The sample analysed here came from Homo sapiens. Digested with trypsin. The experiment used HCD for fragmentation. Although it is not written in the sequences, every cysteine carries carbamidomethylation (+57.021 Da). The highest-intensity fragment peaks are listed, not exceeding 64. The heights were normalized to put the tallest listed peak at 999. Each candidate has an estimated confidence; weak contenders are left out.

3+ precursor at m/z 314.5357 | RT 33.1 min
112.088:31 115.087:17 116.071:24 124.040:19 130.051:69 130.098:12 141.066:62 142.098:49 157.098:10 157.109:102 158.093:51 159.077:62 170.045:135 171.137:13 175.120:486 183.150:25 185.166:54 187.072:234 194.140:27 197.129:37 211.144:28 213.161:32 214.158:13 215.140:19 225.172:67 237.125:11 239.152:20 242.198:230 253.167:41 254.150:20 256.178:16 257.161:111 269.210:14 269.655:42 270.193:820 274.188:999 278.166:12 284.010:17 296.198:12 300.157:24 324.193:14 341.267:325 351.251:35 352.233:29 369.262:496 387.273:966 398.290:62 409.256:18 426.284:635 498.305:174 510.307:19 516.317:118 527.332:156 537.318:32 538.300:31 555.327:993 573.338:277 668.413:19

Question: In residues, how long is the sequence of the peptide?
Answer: It contains 8 residues.

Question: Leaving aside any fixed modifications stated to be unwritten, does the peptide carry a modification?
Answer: No, none.

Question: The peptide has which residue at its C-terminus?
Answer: R, arginine.

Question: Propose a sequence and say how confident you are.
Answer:
  RLVGEIVR	0.90
  RIVGELVR	0.10
Mass alone cannot separate the I and L versions.

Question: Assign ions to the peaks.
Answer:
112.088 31 imm. R-NH3
115.087 17 ?
116.071 24 ?
124.040 19 ?
130.051 69 ?
130.098 12 ?
141.066 62 ?
142.098 49 ?
157.098 10 VG internal
157.109 102 y1-H2O
158.093 51 y1-NH3
159.077 62 GE-CO internal
170.045 135 ?
171.137 13 ?
175.120 486 y1
183.150 25 ?
185.166 54 LV-CO internal
187.072 234 GE internal
194.140 27 y3 2+
197.129 37 ?
211.144 28 ?
213.161 32 LV internal
214.158 13 ?
215.140 19 ?
225.172 67 ?
237.125 11 ?
239.152 20 ?
242.198 230 a2
253.167 41 b2-NH3
254.150 20 ?
256.178 16 y2-H2O
257.161 111 y2-NH3
269.210 14 ?
269.655 42 b5-NH3 2+
270.193 820 b2
274.188 999 y2
278.166 12 b5 2+
284.010 17 ?
296.198 12 ?
300.157 24 GEI internal
324.193 14 ?
341.267 325 a3
351.251 35 b3-H2O
352.233 29 b3-NH3
369.262 496 b3
387.273 966 y3
398.290 62 a4
409.256 18 b4-NH3
426.284 635 b4
498.305 174 y4-H2O
510.307 19 ?
516.317 118 y4
527.332 156 a5
537.318 32 b5-H2O
538.300 31 b5-NH3
555.327 993 b5
573.338 277 y5
668.413 19 b6

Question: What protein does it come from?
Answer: Nucleoside diphosphate kinase 3 (NME3, Q13232), residues 36 to 43; number of other genes with the same peptide: 1.